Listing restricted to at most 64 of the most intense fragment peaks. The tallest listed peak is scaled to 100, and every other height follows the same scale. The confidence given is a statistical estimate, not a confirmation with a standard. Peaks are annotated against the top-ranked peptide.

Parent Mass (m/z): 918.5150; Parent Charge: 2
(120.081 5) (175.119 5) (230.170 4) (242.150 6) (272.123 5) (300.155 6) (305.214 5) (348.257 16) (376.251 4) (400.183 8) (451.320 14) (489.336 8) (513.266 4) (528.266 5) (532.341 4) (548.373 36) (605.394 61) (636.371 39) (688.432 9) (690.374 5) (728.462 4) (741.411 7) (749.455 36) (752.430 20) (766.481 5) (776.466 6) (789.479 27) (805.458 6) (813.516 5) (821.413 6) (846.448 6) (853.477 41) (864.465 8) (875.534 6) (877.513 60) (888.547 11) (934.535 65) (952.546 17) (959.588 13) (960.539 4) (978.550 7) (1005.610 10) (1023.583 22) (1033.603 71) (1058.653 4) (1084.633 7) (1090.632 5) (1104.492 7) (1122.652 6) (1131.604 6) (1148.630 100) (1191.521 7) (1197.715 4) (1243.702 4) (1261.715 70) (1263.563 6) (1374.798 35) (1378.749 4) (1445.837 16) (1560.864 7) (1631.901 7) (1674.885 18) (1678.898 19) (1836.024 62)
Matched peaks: 175.119 [y1 +R] | 934.535 [y8] | 1836.024 [precursor] | 120.081 [imm F] | 305.214 [cleaved tag]
Likeliest peptide: [+304.2071]-SLYYASFLEALVR (60%)
Neutral mass: 1835.015 Da

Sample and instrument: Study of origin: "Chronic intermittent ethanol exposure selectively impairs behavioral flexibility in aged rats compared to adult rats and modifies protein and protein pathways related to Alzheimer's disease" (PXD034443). This sample is of Rattus norvegicus origin. The enzyme used for digestion was trypsin. The experiment used Q Exactive HF as its mass spectrometer.